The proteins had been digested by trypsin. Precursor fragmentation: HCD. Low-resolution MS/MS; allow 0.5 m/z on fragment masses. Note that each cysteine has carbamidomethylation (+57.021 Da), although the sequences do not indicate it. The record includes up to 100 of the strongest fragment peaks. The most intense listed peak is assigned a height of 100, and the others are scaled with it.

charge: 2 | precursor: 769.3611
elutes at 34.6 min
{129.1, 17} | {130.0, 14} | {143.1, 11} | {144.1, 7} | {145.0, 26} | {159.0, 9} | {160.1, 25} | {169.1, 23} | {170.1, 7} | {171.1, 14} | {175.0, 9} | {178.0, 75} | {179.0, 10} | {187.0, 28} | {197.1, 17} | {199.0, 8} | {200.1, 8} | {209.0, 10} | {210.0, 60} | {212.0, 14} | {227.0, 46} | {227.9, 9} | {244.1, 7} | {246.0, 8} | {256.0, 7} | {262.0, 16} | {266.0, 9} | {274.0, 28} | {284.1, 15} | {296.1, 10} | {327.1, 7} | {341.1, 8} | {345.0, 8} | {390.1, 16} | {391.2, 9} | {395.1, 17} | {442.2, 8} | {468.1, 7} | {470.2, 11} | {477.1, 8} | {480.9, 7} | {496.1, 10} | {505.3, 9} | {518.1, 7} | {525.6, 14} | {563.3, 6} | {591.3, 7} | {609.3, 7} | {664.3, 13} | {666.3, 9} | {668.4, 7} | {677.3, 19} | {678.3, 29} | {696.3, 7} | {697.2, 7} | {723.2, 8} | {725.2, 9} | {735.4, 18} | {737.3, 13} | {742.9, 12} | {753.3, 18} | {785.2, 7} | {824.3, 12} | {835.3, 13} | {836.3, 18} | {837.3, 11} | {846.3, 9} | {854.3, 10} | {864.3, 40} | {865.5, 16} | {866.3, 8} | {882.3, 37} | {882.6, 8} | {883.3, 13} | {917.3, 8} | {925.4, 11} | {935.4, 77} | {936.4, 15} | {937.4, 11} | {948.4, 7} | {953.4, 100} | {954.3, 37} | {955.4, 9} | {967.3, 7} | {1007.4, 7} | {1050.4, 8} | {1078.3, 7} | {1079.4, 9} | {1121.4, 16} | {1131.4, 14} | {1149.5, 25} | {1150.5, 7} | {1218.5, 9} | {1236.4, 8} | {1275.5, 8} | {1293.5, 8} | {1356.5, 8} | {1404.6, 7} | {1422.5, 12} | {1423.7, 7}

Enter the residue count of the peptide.
Peptide length = 16 residues.

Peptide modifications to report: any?
No reportable modification.

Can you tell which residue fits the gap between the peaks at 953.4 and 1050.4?
Here the gap is 97.0, a match for proline (P) with its residue mass of 97.1.

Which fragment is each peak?
953.4 is b10, 935.4 is b10-H2O, 227.0 is y2-H2O, 864.3 is b9-H2O, 954.3 is b10 M+1, 882.3 is b9, 678.3 is b7-H2O, 274.0 is b3, 1149.5 is b12, 753.3 is b8, 865.5 is b9-H2O M+1, 284.1 is y3-H2O, 936.4 is b10-H2O M+1, 1131.4 is b12-H2O, 1422.5 is b15, 824.3 is y9-H2O, 925.4 is a10, 470.2 is y5-H2O, 854.3 is a9, 1218.5 is b13-H2O, 246.0 is a3, 1293.5 is b14, 1050.4 is b11, 199.0 is b2-H2O, 477.1 is b10++, 1275.5 is b14-H2O, 345.0 is b4, 327.1 is b4-H2O, 696.3 is b7, 1423.7 is b15 M+1, 668.4 is a7, 256.0 is b3-H2O, 1150.5 is b12 M+1, 1404.6 is b15-H2O, 785.2 is y8

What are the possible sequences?
ESGALTHGEAPVSGEP - 99%

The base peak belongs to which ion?
The ion observed at m/z 953.4 is b10. It represents the first 10 residues (ESGALTHGEA), charge 1+.

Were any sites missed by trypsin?
No missed sites.

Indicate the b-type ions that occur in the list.
b3, b4, b7, b8, b9, b10, b11, b12, b14 and b15.

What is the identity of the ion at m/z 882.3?
m/z 882.3 is identified as b9, representing the first 9 residues (ESGALTHGE), charge 1+.